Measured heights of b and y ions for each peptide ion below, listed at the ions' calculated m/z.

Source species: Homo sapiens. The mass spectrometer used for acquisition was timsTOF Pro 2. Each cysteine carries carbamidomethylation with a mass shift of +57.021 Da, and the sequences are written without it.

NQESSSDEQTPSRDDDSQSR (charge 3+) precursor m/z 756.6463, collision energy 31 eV
372.151, 71 [b(3)] | 477.242, 66 [y(4)] | 632.282, 100 [y(11)++] | 707.295, 19 [y(6)] |
818.346, 58 [y(14)++] | 861.862, 84 [y(15)++] | 905.378, 60 [y(16)++] | 948.894, 42 [y(17)++] |
1013.415, 96 [y(18)++] | 1106.423, 66 [b(10)]

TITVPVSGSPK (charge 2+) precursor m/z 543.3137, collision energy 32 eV
316.187, 54 [b(3)] | 475.251, 51 [y(5)] | 671.372, 100 [y(7)] | 755.430, 39 [b(8)] |
770.441, 50 [y(8)] | 871.488, 55 [y(9)]

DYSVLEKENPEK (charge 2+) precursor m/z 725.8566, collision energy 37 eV
279.098, 77 [b(2)] | 366.130, 69 [b(3)] | 578.282, 52 [b(5)] | 616.294, 63 [y(5)] |
707.325, 57 [b(6)] | 744.389, 37 [y(6)] | 835.420, 100 [b(7)] | 873.431, 54 [y(7)] |
964.462, 42 [b(8)] | 986.515, 59 [y(8)] | 1078.505, 50 [b(9)] | 1172.616, 78 [y(10)] |
1175.558, 66 [b(10)]

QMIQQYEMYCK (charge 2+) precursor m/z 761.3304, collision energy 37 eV
260.106, 30 [b(2)] | 307.143, 38 [y(2)] | 373.190, 33 [b(3)] | 470.207, 67 [y(3)] |
501.249, 11 [b(4)] | 601.247, 44 [y(4)] | 629.308, 27 [b(5)] | 730.290, 58 [y(5)] |
792.371, 22 [b(6)] | 893.353, 100 [y(6)] | 1021.412, 11 [y(7)] | 1149.470, 34 [y(8)] |
1215.517, 26 [b(9)] | 1262.554, 31 [y(9)]

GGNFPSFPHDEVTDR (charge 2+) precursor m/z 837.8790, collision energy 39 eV
490.262, 94 [y(4)] | 560.246, 40 [b(6)] | 707.315, 100 [b(7)] | 734.332, 39 [y(6)] |
871.390, 67 [y(7)] | 941.426, 40 [b(9)] | 968.443, 85 [y(8)] | 1115.512, 58 [y(9)] |
1299.596, 51 [y(11)]

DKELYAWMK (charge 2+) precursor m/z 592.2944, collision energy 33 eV
278.153, 5 [y(2)] | 373.172, 76 [b(3)] | 464.233, 42 [y(3)] | 535.270, 100 [y(4)] |
649.319, 51 [b(5)] | 698.333, 83 [y(5)] | 720.356, 36 [b(6)] | 811.417, 41 [y(6)] |
906.436, 5 [b(7)] | 940.460, 60 [y(7)] | 1037.476, 28 [b(8)]

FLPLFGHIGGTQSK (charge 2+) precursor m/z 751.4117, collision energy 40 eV
261.160, 34 [b(2)] | 358.213, 44 [b(3)] | 520.273, 100 [y(5)] | 577.294, 16 [y(6)] |
618.365, 43 [b(5)] | 690.378, 33 [y(7)] | 827.437, 51 [y(8)] | 884.458, 58 [y(9)] |
925.529, 55 [b(8)] | 1031.527, 59 [y(10)] | 1140.620, 30 [b(11)] | 1241.664, 29 [y(12)]

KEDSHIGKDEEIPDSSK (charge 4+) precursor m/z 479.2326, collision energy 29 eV
234.145, 80 [y(2)] | 321.177, 67 [y(3)] | 373.172, 54 [b(3)] | 436.204, 68 [y(4)] |
460.204, 34 [b(4)] | 533.257, 86 [y(5)] | 570.270, 58 [b(10)++] | 597.263, 80 [b(5)] |
634.791, 100 [b(11)++] | 710.347, 44 [b(6)] | 767.368, 91 [b(7)] | 775.383, 48 [y(7)] |
895.463, 46 [b(8)] | 904.426, 44 [y(8)] | 1010.490, 18 [b(9)]

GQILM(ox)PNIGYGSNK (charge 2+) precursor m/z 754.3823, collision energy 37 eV
299.171, 56 [b(3)] | 412.255, 70 [b(4)] | 559.291, 42 [b(5)] | 568.273, 38 [y(5)] |
625.294, 36 [y(6)] | 738.378, 32 [y(7)] | 852.421, 19 [y(8)] | 883.471, 35 [b(8)] |
949.474, 100 [y(9)] | 1096.509, 34 [y(10)] | 1103.555, 25 [b(10)] | 1209.593, 17 [y(11)] |
1322.677, 31 [y(12)]

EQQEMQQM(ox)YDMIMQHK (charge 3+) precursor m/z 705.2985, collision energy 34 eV
284.172, 36 [y(2)] | 543.271, 52 [y(4)] | 656.355, 51 [y(5)] | 787.395, 62 [y(6)] |
800.343, 100 [y(12)++] | 902.367, 44 [b(7)] | 902.422, 36 [y(7)] | 928.894, 56 [y(14)++] |
1065.486, 40 [y(8)] | 1212.521, 29 [y(9)]